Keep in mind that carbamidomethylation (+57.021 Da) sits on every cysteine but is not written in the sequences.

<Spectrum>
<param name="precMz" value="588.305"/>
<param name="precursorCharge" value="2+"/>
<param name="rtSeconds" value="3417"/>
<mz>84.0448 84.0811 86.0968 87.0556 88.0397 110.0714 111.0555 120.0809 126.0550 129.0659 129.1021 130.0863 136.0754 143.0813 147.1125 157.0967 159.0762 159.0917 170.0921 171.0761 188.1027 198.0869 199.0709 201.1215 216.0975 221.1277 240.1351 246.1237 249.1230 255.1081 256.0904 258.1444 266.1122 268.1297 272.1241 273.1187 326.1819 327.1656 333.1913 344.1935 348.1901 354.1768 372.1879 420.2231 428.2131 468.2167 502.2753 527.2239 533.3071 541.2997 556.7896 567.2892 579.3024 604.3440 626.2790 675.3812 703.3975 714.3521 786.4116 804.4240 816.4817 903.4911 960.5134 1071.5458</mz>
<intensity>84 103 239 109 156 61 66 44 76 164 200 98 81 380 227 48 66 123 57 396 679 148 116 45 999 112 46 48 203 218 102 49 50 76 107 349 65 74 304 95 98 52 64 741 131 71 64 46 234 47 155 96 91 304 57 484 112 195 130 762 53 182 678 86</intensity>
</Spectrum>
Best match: NTGVEAAISWK (confidence 0.99)
Mods: none | Calculated mass: 1174.5982 Da | Explained intensity: 75% | Bond coverage: 9 of 10 | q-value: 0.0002 | Source protein: Outer membrane protein (PBR_0332, D8DXY3) | Location: 766-776 | Organism: Segatella baroniae | Order taken from the database: N1-T2
Ions assigned: 84.0448 immonium E-H2O, 84.0811 immonium K-NH3, 86.0968 immonium L/I, 87.0556 a_1, 129.1021 y_1-H2O, 130.0863 y_1-NH3, 143.0813 internal-AA, 147.1125 y_1, 157.0967 internal-GV, 159.0762 internal-TG, 159.0917 immonium W, 188.1027 a_2, 198.0869 b_2-H2O, 199.0709 b_2-NH3, 201.1215 internal-IS, 216.0975 b_2, 240.1351 internal-TGV-H2O, 255.1081 b_3-H2O, 256.0904 b_3-NH3, 258.1444 internal-TGV, 272.1241 internal-EAA, 273.1187 b_3, 333.1913 y_2, 344.1935 a_4, 354.1768 b_4-H2O, 372.1879 b_4, 420.2231 y_3, 533.3071 y_4, 579.3024 precursor-H2O(2+), 604.3440 y_5, 626.2790 b_7-NH3, 675.3812 y_6, 786.4116 y_7-H2O, 804.4240 y_7, 903.4911 y_8, 960.5134 y_9

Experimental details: Material from Segatella baroniae B14 was analysed. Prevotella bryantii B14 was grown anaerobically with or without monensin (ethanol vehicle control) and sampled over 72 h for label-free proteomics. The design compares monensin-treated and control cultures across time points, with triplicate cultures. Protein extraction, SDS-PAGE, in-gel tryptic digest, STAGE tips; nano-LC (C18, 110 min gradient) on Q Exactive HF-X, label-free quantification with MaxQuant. Conditions of this sample: strain: B14; material: cells; medium: M2-B. Protease: trypsin. The technique used to fragment the peptides was HCD.